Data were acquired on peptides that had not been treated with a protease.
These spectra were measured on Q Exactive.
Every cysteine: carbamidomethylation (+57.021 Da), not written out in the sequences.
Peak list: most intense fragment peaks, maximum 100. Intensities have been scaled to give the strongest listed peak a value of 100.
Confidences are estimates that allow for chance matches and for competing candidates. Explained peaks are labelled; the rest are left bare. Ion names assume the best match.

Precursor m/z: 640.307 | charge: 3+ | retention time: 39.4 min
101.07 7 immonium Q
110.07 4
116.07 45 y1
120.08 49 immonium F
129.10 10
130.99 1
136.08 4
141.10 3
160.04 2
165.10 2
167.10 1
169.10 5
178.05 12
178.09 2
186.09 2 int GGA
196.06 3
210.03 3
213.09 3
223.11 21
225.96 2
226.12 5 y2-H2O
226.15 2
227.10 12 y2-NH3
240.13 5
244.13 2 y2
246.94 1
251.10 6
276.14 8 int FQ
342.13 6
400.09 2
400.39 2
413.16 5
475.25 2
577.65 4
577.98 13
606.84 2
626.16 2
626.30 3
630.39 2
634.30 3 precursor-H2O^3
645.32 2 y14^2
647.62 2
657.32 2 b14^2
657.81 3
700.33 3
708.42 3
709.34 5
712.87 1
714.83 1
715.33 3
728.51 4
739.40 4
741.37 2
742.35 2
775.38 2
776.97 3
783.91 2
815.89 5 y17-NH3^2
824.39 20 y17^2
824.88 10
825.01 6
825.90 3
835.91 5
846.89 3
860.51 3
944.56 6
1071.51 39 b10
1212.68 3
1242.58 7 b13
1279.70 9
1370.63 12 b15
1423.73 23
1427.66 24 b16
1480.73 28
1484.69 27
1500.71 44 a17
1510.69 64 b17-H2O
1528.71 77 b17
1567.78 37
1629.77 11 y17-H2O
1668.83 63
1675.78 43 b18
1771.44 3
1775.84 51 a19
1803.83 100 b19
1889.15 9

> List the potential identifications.
* [Acetyl]-ASADSRRVADGGGAGGTFQP (prob. 99%)

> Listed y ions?
y1, y2, y14 and y17.

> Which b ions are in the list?
b10, b13, b14, b15, b16, b17, b18 and b19.